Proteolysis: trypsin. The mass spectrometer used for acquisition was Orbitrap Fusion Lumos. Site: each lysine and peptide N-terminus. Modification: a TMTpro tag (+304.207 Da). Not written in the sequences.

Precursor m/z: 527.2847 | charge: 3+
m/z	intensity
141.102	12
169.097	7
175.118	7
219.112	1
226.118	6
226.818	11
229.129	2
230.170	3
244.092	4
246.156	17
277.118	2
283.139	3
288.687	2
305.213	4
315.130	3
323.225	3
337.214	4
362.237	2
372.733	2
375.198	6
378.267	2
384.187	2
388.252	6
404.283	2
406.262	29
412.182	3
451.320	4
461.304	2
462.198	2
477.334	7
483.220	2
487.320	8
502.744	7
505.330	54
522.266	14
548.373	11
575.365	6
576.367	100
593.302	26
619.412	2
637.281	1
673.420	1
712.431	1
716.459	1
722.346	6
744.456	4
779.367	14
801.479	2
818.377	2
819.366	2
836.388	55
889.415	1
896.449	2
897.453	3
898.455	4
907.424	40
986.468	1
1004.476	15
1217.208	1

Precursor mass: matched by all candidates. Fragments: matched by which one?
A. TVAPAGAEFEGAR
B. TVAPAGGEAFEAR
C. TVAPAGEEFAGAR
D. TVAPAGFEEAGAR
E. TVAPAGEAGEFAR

TVAPAGGEAFEAR, labeled B.

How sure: 99%
Assigned peaks: y(1) at 175.12, y(2) at 246.16, y(3) at 375.20, y(4) at 522.27, y(5) at 593.30, y(6) at 722.35, y(7) at 779.37, y(8) at 836.39, y(9) at 907.42, y(10) at 1004.48, y(10)^2 at 502.74, b(1) at 406.26, b(2) at 505.33, b(3) at 576.37, b(4) at 673.42, b(5) at 744.46, b(6) at 801.48, y(2)-17 at 229.13, y(8)-18 at 818.38, y(8)-17 at 819.37, y(9)-18 at 889.42, y(10)-18 at 986.47, b(2)-18 at 487.32, a(1) at 378.27, a(2) at 477.33, a(3) at 548.37, a(5) at 716.46, int. AP-28 at 141.10, int. AP at 169.10, int. AF at 219.11, int. PAG at 226.12, int. GGE at 244.09, int. FE at 277.12, int. PAGG at 283.14, int. AGGE at 315.13, int. PAGGE at 412.18, int. PAGGEA at 483.22, intact tag at 305.21